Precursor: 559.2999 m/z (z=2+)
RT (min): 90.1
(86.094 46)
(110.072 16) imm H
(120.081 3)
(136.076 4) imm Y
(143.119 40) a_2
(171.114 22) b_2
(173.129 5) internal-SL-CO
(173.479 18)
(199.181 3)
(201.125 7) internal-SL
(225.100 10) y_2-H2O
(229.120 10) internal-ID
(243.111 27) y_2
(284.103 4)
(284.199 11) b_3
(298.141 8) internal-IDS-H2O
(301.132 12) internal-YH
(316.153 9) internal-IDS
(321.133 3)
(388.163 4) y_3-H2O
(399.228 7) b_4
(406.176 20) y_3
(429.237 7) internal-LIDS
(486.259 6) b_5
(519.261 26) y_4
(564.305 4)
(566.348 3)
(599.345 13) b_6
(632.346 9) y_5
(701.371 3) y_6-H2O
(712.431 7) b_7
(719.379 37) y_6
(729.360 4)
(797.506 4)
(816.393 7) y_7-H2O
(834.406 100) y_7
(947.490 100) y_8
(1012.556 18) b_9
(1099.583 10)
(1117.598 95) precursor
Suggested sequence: GLIDSLIYHS
Reliability: firm, 99%
Molecular formula: C51H80N12O16; Theoretical neutral mass: 1116.5815 Da; Matched intensity: 86%; Neutral mass: 1116.585 Da; Stretches of unproven order: G1-L2

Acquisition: Origin (species): Homo sapiens. Experimental condition: run type: fraction series; strain: SK-N-MC expressing HLA-A*02:01; material: cells; health: Ewing sarcoma; treatment: untreated; extract: HLA class I peptides (bb7.2 immunoprecipitation); fraction: 3. The peptides were not produced by a protease digestion step. The instrument was Orbitrap Fusion.